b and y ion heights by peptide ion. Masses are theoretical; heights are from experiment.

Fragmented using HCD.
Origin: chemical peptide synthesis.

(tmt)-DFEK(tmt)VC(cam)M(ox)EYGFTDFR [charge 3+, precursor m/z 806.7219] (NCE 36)
175.119	15	y1
322.187	100	y2
345.197	11	b1
437.214	1	y3
489.787	8	b4++
492.266	3	b2
539.321	9	b5++
619.336	10	b6++
621.308	6	b3
685.330	1	y5
692.854	1	b7++
742.352	5	y6
757.375	15	b8++
838.907	2	b9++
867.418	6	b10++
905.415	6	y7
978.566	2	b4
1034.458	3	y8
1048.989	4	b13++
1077.635	2	b5
1237.665	2	b6

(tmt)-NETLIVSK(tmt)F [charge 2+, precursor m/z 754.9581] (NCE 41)
344.213	36	b1
473.256	59	b2
523.344	21	y2
574.303	86	b3
610.376	51	y3
672.419	4	b8++
687.387	100	b4
709.445	39	y4
800.472	65	b5
822.529	19	y5
899.540	25	b6
935.613	8	y6
986.572	9	b7
1036.660	6	y7
1165.703	4	y8

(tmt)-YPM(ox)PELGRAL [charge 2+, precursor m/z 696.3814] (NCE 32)
132.102	1	y1
203.139	4	y2
378.224	2	y7++
393.234	100	b1
416.262	3	y4
490.286	3	b2
500.268	5	y9++
529.346	17	y5
595.315	10	b8++
630.834	3	b9++
637.322	10	b3
658.388	1	y6
755.441	14	y7
863.417	5	b5
976.501	2	b6
999.529	19	y9

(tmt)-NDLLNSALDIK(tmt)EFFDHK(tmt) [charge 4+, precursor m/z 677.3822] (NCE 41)
257.171	19	y2++
314.684	6	y3++
344.213	8	b1
376.276	42	y1
388.219	3	y4++
459.240	89	b2
461.753	2	y5++
513.335	67	y2
572.324	100	b3
584.003	2	y10+++
628.362	16	y3
685.408	75	b4
704.903	13	y7++
761.445	17	y8++
775.430	18	y4
799.451	32	b5
818.959	24	y9++
828.490	9	b11++
875.501	17	y10++
886.483	15	b6
893.012	7	b12++
911.019	8	y11++
922.498	14	y5
954.535	8	y12++
957.520	13	b7
1011.557	5	y13++
1051.541	9	y6
1070.604	3	b8
1097.593	5	b15++
1185.631	11	b9
1298.715	3	b10

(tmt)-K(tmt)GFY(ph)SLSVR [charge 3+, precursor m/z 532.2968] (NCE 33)
175.119	100	y1
274.187	15	y2
294.218	47	b1++
322.728	33	b2++
361.219	16	y3
396.263	18	b3++
474.303	4	y4
517.777	10	b4++
561.293	25	b5++
617.836	38	b6++
661.352	55	b7++
710.886	52	b8++
804.365	6	y6
951.434	6	y7
1008.455	22	y8

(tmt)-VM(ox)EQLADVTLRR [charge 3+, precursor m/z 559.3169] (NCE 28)
175.119	22	y1
222.656	2	y3++
273.180	4	y4++
322.714	100	y5++
329.239	5	b1
331.220	1	y2
380.227	4	y6++
415.746	5	y7++
444.304	2	y3
472.288	2	y8++
476.274	4	b2
536.317	13	y9++
545.352	7	y4
600.838	2	y10++
605.317	7	b3
644.420	3	y5
674.356	4	y11++
733.375	11	b4
751.416	13	b11++
759.447	7	y6
830.484	3	y7
846.459	3	b5
1032.523	12	b7

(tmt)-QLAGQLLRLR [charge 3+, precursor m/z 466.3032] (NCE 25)
175.119	80	y1
279.198	11	y4++
288.203	18	y2
335.740	11	y5++
358.229	39	b1
399.769	6	y6++
428.280	17	y7++
444.304	8	y3
463.798	10	y8++
471.313	44	b2
520.340	38	y9++
542.350	62	b3
555.353	71	b8++
557.388	18	y4
599.371	34	b4
611.895	100	b9++
670.472	12	y5
727.430	71	b5
840.514	19	b6
953.598	5	b7

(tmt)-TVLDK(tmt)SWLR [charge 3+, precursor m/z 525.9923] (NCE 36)
175.119	78	y1
288.203	4	y2
331.218	13	b1
430.286	14	b2
459.790	100	y5++
474.282	4	y3
508.331	26	b5++
517.303	7	y6++
543.370	9	b3
551.847	67	b6++
561.314	5	y4
573.845	10	y7++
623.379	20	y8++
644.887	71	b7++
658.397	55	b4
701.429	55	b8++
918.572	2	y5
1033.599	2	y6
1146.683	2	y7

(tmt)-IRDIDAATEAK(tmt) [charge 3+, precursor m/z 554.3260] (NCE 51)
250.181	23	b2++
307.695	94	b3++
343.254	35	b1
364.237	8	b4++
376.276	49	y1
421.750	100	b5++
447.313	48	y2
457.269	16	b6++
492.787	5	b7++
499.355	8	b2
576.355	16	y3
614.382	18	b3
677.403	9	y4
727.466	6	b4
748.440	4	y5
842.493	44	b5
913.530	7	b6
984.568	3	b7

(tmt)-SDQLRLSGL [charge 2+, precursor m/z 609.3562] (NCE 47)
132.102	24	y1
189.123	21	y2
276.155	8	y3
317.202	18	b1
389.239	1	y4
415.240	15	b5++
432.229	100	b2
543.809	1	b8++
545.341	10	y5
560.288	91	b3
658.425	2	y6
786.483	17	y7
901.510	2	y8

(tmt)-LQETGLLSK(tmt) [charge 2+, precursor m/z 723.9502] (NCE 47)
343.254	100	b1
376.276	47	y1
463.308	46	y2
471.313	55	b2
576.392	27	y3
600.355	44	b3
689.476	9	y4
701.403	23	b4
746.497	15	y5
758.425	42	b5
847.545	7	y6
871.509	16	b6
976.588	7	y7
984.593	6	b7

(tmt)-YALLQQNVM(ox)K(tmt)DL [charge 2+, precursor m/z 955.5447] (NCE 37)
393.234	65	b1
464.271	95	b2
577.355	100	b3
604.387	26	y3
690.439	65	b4
751.422	7	y4
818.497	41	b5
832.484	7	b10++
850.491	4	y5
889.997	6	b11++
964.534	4	y6
1060.599	22	b7
1092.592	6	y7
1159.667	15	b8
1220.651	5	y8
1333.735	3	y9

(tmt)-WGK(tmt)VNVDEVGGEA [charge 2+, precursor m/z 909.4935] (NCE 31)
219.098	1	y2
333.140	2	y4
416.250	8	b1
432.209	3	y5
571.858	14	b6++
629.371	97	b7++
693.893	100	b8++
743.427	64	b9++
771.938	34	b10++
800.448	29	b11++
830.529	4	b3
864.970	61	b12++
929.597	4	b4
1043.640	4	b5
1142.709	3	b6
1257.736	4	b7
1386.778	5	b8
1402.738	4	y12
1485.847	1	b9
1542.868	1	b10